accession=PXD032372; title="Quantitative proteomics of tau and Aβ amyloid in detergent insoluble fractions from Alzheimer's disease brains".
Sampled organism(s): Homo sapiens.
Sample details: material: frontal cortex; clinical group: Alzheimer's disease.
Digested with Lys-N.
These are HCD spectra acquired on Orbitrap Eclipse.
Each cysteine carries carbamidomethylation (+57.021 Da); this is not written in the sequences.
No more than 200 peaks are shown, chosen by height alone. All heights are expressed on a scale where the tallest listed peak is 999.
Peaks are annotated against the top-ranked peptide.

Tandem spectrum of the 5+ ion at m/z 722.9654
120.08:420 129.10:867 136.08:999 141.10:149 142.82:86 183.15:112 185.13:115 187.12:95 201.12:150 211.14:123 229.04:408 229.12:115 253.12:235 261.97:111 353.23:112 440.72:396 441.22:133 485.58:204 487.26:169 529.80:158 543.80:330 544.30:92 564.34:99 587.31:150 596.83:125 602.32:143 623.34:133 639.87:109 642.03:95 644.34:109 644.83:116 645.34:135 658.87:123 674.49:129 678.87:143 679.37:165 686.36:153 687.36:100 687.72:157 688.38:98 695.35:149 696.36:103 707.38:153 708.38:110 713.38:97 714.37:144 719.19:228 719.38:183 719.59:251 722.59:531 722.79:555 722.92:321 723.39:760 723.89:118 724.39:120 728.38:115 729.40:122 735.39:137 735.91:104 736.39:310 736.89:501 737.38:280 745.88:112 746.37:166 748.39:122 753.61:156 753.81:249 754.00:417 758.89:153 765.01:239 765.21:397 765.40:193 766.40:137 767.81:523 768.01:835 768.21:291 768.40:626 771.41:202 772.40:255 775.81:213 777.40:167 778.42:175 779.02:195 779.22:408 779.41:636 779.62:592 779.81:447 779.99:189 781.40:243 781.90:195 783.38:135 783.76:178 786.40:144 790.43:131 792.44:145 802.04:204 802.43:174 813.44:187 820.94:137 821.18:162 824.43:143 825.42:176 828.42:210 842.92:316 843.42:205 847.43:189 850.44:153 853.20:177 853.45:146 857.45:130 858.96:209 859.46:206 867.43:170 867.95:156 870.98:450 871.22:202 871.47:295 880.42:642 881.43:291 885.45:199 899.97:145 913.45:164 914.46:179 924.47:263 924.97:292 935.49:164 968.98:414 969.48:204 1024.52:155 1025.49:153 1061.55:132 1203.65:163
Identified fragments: 253.12 (y2) | 968.98 (y16 2+) | 487.26 (b8 2+) | 543.80 (b9 2+) | 587.31 (b10 2+) | 644.83 (b11 2+) | 695.35 (b12 2+) | 745.88 (b13 2+) | 781.40 (b14 2+) | 211.14 (b2-NH3) | 686.36 (b12-H2O 2+) | 772.40 (b14-H2O 2+) | 120.08 (imm F) | 136.08 (imm Y) | 544.30 (b9 2+ 13C) | 645.34 (b11 2+ 13C) | 746.37 (b13 2+ 13C) | 969.48 (y16 2+ 13C)
Candidate: KVQRAVCMLSN(+0.98)TTAIAEAWARLDHKFDLMYA [85%]; alternatively none of these [15%]
Chemical formula: C159H252N44O46S3
Intensity explained: 15%
Bonds covered: 9 of 30
Neutral mass: 3609.791 Da